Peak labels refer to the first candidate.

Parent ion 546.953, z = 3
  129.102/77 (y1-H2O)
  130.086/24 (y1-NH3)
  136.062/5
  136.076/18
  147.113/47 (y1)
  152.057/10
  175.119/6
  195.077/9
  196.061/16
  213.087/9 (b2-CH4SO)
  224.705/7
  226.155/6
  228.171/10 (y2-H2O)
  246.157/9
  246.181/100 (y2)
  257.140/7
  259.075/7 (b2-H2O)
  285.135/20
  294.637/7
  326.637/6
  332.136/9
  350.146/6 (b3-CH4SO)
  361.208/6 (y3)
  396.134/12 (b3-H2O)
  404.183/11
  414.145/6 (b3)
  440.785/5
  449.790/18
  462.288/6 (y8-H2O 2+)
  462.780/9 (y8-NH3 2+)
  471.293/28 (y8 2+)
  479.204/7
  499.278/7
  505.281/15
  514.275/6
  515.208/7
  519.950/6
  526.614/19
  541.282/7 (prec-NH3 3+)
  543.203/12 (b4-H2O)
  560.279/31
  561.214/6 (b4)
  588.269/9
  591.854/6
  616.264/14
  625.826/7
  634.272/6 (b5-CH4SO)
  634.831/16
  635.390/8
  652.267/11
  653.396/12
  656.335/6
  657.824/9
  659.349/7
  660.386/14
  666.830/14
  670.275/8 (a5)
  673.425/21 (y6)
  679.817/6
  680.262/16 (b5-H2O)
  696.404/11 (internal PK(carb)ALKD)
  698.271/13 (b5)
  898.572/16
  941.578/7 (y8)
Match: EM(ox)HFHPK(carb)ALKDVK - good, 85%
Formula: C73H115N21O20S
Calculated mass: 1637.8348 Da
Protein's organism: Homo sapiens
Measured neutral mass: 1637.837 Da
Stretches of unproven order: E1-H3, P6-K7, A8-K10

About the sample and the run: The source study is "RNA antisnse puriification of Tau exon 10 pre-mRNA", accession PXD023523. The sample under study is from Homo sapiens. The sample: strain: SH-SY5Y; material: cells; genotype: stably expressing Tau minigene; treatment: Tau minigene pre-mRNA probe pull-down; extract: RNA antisense purification after UV crosslinking. Proteins were digested with trypsin. Acquired on Q Exactive HF with HCD.